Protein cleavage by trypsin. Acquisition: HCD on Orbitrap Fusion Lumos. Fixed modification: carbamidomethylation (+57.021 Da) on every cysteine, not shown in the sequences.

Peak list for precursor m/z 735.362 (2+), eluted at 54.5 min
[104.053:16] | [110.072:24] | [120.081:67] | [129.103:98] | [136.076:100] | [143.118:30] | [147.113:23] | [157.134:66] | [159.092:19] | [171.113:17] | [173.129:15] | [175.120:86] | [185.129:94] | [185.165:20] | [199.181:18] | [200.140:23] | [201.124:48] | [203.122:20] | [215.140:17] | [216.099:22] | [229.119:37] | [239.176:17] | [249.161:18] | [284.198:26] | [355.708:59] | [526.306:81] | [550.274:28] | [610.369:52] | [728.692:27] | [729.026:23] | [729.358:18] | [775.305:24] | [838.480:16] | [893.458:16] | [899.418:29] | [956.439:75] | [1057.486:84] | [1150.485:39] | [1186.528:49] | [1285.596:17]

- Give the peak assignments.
  175.120 y1 | 550.274 y4 | 899.418 y6 | 956.439 y7 | 1057.486 y8 | 1186.528 y9 | 1285.596 y10 | 185.129 b2 | 284.198 b3 | 157.134 a2 | 143.118 internal AV-CO | 171.113 internal AV | 201.124 internal VE-CO | 229.119 internal VE | 120.081 Imm-F | 136.076 Imm-Y | 159.092 Imm-W

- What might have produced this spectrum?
  - LAVETGYWNNFR, probability 99%

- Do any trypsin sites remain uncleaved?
  The peptide contains none.

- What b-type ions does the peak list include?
  b2 and b3.

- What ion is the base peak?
  m/z 136.076 is Imm-Y: the immonium ion of tyrosine.

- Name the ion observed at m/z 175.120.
  Assignment for m/z 175.120: y1, i.e. the last residue (R), charge 1+.